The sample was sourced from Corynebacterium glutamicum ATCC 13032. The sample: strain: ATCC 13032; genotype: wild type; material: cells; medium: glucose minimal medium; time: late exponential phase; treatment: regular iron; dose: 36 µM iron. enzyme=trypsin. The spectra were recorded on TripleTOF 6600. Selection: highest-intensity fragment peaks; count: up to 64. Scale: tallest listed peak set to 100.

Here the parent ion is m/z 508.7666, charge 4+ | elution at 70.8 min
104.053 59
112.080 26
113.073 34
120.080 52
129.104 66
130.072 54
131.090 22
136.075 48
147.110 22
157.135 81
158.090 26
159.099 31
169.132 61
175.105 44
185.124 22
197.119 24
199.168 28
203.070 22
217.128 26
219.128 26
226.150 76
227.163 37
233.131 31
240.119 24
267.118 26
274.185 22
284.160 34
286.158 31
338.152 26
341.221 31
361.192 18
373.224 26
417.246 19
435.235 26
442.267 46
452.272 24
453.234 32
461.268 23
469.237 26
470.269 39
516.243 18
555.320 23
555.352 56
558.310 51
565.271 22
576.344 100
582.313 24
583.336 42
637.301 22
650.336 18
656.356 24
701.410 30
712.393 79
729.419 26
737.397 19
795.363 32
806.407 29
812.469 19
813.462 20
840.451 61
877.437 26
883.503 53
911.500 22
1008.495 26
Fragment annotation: {"104.053": "M immonium", "120.080": "F immonium", "147.110": "y1", "157.135": "a2", "185.124": "b2", "341.221": "b3", "373.224": "internal-PKF", "453.234": "b4-NH3", "470.269": "b4", "576.344": "y5", "712.393": "b6", "806.407": "y7", "840.451": "b7", "877.437": "y8", "911.500": "b8", "1008.495": "y9"}
Potential peptides:
1. ALREIEQALMADDPKFGK [90%]
Modifications: none
Chemical formula: C89H146N24O28S
Calculated mass: 2031.0459 Da
Precursor error: -4.2 ppm
Explained intensity: 32%
Bonds covered: 11 of 17
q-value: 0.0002
Taxon: Corynebacterium glutamicum
Precursor neutral mass: 2031.037 Da